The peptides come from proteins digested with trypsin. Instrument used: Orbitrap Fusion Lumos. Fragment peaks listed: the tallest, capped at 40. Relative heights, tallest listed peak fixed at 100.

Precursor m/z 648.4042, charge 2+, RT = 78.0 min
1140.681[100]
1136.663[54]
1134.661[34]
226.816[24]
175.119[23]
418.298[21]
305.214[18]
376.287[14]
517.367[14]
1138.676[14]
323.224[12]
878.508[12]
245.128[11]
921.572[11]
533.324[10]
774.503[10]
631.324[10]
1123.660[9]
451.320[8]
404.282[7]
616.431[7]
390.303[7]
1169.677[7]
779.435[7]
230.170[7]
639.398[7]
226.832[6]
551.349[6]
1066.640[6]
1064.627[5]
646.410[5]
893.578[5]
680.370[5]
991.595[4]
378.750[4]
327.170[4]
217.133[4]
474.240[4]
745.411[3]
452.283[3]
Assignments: 175.119 [y1], 680.370 [y6], 779.435 [y7], 878.508 [y8], 418.298 [b1], 517.367 [b2], 616.431 [b3], 774.503 [b5], 921.572 [b6], 390.303 [a1], 893.578 [a6], 639.398 [precursor-H2O^2], 305.214 [tag ion]
Candidate peptides:
1. [TMTpro]-LVVTGFISR [99%]
PTMs: a TMTpro tag on the N-terminus; Elemental formula: C54[13C]7H103N13[15N]2O15; Precursor error: +0.4 ppm; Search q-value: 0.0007; Residues whose order the peaks leave open: T4-G5, I7-S8